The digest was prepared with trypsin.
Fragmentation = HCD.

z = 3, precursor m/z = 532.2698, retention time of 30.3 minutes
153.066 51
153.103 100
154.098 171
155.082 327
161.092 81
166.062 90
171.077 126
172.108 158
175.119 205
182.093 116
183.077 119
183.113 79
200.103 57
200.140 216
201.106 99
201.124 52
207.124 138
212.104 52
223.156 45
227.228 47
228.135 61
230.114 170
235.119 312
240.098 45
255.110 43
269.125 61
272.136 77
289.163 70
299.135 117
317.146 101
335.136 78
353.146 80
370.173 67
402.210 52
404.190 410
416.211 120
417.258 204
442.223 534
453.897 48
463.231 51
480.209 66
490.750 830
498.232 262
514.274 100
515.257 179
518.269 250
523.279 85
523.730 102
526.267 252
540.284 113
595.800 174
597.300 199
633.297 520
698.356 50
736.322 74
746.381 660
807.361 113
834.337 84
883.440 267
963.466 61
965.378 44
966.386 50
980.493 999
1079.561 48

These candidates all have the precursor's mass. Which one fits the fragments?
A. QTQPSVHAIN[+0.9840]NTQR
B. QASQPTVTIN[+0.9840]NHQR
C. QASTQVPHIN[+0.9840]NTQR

C, sequence QASTQVPHIN[+0.9840]NTQR. How many b and y ions match? 6 for A, 5 for B and 12 for C.

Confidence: 90%
Runners-up: QASTQVPHINNTQ[+0.9840]R (confidence 5%)
Annotation (top candidate): a2 172.108, y1 175.119, b2-H2O 182.093, b2-NH3 183.077, b2 200.103, int. QV-CO 200.140, int. PH-CO 207.124, int. TQ-H2O 212.104, int. QV 228.135, int. TQ 230.114, int. PH 235.119, b3-H2O 269.125, int. STQ-H2O 299.135, int. STQ 317.146, b4-H2O 370.173, b8-H2O(2+) 416.211, y7(2+) 442.223, int. PHIN[+0.9840] 463.231, y8(2+) 490.750, b5-H2O 498.232, y4 518.269, precursor-H2O(3+) 526.267, y9(2+) 540.284, y10-NH3(2+) 595.800, b6-H2O 597.300, y5 633.297, y12(2+) 698.356, y6 746.381, y7 883.440, y8-NH3 963.466, y8 980.493, y9 1079.561